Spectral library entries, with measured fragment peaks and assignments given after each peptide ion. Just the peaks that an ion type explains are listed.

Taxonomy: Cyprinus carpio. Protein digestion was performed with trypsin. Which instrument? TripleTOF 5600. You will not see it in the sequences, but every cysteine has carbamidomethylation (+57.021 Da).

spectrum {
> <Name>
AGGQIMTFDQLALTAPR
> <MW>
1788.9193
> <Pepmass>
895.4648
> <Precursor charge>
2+
m/z, intensidad, asignación
272.18, 15.4, y2
299.17, 20.6, internal GQI
314.15, 49.9, b4
343.21, 15.4, y3
427.24, 22.0, b5
444.26, 20.6, y4
557.35, 15.4, y5
558.27, 15.4, b6
628.39, 18.2, y6
869.53, 42.4, y8
984.54, 20.6, y9
1131.61, 26.0, y10
1232.67, 100.0, y11
1363.74, 36.0, y12
}
Confidence: 99%